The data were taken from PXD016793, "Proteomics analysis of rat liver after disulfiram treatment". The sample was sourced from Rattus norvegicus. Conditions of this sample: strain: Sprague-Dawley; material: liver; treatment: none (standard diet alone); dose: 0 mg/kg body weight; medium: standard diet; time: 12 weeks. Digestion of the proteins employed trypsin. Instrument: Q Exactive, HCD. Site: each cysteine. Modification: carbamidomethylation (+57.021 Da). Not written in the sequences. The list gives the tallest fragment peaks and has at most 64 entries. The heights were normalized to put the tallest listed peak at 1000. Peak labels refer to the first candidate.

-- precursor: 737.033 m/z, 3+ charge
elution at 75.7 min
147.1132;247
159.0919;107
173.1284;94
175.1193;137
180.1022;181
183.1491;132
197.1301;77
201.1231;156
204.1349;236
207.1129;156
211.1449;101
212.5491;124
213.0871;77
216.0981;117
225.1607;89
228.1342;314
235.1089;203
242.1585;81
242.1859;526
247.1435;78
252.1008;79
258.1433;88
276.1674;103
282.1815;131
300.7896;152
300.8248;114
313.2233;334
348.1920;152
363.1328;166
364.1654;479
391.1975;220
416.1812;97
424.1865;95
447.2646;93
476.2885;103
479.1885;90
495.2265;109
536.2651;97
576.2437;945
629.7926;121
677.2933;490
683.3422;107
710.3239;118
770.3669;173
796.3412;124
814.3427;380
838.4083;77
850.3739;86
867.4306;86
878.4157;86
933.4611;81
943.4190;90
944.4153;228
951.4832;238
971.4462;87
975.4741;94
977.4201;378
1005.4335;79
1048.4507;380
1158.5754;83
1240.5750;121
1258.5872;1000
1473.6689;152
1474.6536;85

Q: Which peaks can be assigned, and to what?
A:
147.1132 → y1 +K
204.1349 → y2 +G
364.1654 → y3 +C
479.1885 → y4 +D
576.2437 → y5 +P
677.2933 → y6 +T
814.3427 → y7 +H
977.4201 → y8 +Y
1048.4507 → y9 +A
1258.5872 → y11 +PL
629.7926 → y11²⁺
1473.6689 → y13 +SQ
242.1859 → b2 +LK
313.2233 → b3 +A
476.2885 → b4 +Y
951.4832 → b8
796.3412 → y7-H2O
1240.5750 → y11-H2O
225.1607 → b2-NH3
183.1491 → int(PL-CO)
207.1129 → int(AY-CO)
211.1449 → int(PL)
213.0871 → int(PD)
216.0981 → int(SQ)
235.1089 → int(AY)
282.1815 → int(PLA)
348.1920 → int(AYL)
363.1328 → int(M[+15.9949]SQ)
424.1865 → int(YLM[+15.9949])
495.2265 → int(AYLM[+15.9949])

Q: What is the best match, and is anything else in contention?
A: LKAYLM[+15.9949]SQPLAYHTPDCGK (99%)

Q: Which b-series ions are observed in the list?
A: b2, b3, b4 and b8.

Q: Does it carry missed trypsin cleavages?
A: 1, on the C-terminal side of K2.

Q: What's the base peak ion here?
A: m/z 1258.5872 = y11; the last 11 residues (PLAYHTPDCGK), charge 1+.